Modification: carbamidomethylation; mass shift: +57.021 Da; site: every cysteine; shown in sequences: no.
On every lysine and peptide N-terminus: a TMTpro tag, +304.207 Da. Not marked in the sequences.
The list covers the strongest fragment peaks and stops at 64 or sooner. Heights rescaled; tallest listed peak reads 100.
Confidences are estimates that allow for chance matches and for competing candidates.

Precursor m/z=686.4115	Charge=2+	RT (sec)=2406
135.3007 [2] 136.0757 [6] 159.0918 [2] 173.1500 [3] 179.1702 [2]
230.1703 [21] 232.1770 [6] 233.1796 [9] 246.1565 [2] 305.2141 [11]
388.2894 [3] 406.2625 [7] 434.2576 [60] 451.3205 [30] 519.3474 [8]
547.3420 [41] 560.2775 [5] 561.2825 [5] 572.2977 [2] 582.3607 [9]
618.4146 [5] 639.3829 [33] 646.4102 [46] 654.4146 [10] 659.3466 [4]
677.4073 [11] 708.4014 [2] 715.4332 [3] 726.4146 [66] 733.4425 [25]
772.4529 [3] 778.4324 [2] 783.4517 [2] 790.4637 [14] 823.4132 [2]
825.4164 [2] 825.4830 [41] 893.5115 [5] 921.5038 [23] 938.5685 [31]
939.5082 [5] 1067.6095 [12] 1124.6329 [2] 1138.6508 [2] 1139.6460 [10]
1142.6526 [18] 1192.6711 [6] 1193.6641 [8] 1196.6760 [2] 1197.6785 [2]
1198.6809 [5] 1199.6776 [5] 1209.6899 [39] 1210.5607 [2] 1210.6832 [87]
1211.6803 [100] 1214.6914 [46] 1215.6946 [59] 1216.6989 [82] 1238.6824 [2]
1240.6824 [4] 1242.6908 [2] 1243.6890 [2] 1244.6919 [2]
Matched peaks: 451.3205 -> y1; 582.3607 -> y2; 639.3829 -> y3; 726.4146 -> y4; 825.4830 -> y5; 938.5685 -> y6; 434.2576 -> b1; 547.3420 -> b2; 646.4102 -> b3; 733.4425 -> b4; 790.4637 -> b5; 921.5038 -> b6; 708.4014 -> y4-H2O; 715.4332 -> b4-H2O; 772.4529 -> b5-H2O; 406.2625 -> a1; 519.3474 -> a2; 618.4146 -> a3; 893.5115 -> a6; 677.4073 -> precursor-H2O^2; 305.2141 -> tag ion
Peptide call: EIVSGMK
Conf.: 99%
Modified residues: only the fixed ones
Chemical formula: C48[13C]14H108N10[15N]4O17S
Matched intensity: 44%
Cleavages seen: 6 of 6
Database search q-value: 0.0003
From protein: Rho GDP-dissociation inhibitor 1 (Arhgdia, Q99PT1)
Organism: Mus musculus

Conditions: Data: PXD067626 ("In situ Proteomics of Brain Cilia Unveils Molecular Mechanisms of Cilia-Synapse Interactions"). The biological material was derived from Mus musculus. Conditions of this sample: extract: streptavidin-enriched biotinylated proteins; fraction: fraction 7. Protease used: trypsin. Frag. method: HCD.